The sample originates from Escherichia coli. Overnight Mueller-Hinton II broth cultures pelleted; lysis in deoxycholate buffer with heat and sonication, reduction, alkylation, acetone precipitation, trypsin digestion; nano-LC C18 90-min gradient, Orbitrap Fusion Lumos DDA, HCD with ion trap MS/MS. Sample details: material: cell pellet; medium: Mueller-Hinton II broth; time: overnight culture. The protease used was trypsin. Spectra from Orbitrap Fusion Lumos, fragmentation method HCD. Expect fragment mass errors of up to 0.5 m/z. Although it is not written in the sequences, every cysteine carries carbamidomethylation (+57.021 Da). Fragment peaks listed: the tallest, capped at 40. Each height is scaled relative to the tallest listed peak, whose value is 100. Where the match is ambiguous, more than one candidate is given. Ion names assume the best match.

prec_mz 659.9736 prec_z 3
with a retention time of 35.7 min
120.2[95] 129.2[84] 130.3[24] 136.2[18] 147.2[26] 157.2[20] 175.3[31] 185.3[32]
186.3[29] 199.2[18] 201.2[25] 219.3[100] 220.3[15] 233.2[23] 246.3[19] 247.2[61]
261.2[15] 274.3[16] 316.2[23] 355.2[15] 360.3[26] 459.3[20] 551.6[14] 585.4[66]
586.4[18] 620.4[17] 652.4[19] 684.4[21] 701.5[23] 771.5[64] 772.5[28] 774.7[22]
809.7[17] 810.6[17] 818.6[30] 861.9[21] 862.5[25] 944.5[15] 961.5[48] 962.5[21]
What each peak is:
- immonium F, 120.2
- y1-H2O, 129.2
- y1, 147.2
- a2, 219.3
- y2, 246.3
- b2, 247.2
- y3 or b3, 360.3
- y4, 459.3
- y11 2+, 652.4
- y13 2+, 774.7
- y14 2+ or b14 2+, 809.7
Candidate: VFIAEDLGCHM(ox)DDVNVK (99%)
Calculated mass: 1976.8972 Da; Backbone bonds with an ion: 6 of 16; Protein: 2-C-methyl-D-erythritol 2,4-cyclodiphosphate synthase (ispF, P62618); Residues: 114-130; Taxon: Escherichia coli; Precursor neutral mass: 1976.899 Da